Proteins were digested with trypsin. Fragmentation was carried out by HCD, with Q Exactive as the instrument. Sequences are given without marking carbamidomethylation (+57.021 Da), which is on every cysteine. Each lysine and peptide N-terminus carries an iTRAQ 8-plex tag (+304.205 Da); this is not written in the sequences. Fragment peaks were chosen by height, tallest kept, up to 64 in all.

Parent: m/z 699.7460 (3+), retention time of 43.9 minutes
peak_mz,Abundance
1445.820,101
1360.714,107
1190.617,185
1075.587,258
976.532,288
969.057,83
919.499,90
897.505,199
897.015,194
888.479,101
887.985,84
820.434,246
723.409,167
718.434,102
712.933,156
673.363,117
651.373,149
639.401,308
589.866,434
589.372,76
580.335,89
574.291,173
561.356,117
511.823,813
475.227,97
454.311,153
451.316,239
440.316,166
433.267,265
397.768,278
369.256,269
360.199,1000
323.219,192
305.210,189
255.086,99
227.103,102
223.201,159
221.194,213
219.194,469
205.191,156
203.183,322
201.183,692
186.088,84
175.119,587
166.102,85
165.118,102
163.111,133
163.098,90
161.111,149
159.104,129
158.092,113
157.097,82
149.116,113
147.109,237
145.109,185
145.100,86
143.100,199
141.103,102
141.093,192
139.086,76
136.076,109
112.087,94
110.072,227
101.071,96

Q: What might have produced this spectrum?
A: KGIDVGVFVVDGQR
Posterior probability: 99%

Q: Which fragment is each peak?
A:
- 175.119: y1
- 360.199: y3
- 475.227: y4
- 574.291: y5
- 673.363: y6
- 820.434: y7
- 919.499: y8
- 976.532: y9
- 1075.587: y10
- 1190.617: y11
- 1360.714: y13
- 369.256: b1 2+
- 397.768: b2 2+
- 454.311: b3 2+
- 511.823: b4 2+
- 561.356: b5 2+
- 589.866: b6 2+
- 639.401: b7 2+
- 712.933: b8 2+
- 158.092: y1-NH3
- 157.097: internal-VG
- 186.088: internal-GQ
- 101.071: immonium Q
- 112.087: immonium R-NH3
- 305.210: intact tag

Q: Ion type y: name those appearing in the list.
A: y1, y3, y4, y5, y6, y7, y8, y9, y10, y11 and y13.

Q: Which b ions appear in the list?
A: b1, b2, b3, b4, b5, b6, b7 and b8.

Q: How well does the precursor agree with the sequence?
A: From the calculated m/z, 699.7474, an error of -2.0 ppm follows.